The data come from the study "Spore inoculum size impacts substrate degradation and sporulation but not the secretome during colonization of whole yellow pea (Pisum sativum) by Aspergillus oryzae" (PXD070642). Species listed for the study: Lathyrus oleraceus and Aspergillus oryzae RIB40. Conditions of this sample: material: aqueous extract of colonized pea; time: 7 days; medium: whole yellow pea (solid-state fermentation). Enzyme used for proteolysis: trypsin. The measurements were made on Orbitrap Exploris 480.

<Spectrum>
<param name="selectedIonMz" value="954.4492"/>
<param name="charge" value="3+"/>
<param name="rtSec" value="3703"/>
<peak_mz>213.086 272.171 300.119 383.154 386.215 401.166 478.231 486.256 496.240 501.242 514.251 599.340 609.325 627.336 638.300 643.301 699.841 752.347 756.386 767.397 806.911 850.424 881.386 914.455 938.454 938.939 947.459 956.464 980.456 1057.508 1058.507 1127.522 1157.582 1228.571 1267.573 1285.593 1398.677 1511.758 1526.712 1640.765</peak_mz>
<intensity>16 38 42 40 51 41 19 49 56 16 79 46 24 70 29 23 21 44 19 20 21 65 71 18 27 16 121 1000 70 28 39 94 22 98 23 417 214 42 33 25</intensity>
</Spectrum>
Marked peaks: 956.464 is y7, 1057.508 is y8, 938.454 is y7-H2O, 1267.573 is y21^2
ID: VLDAQSQPTFNNDQFVTNQYTFQR - 60%; alternatively another sequence or form - 40%
Observed mass: 2860.326 Da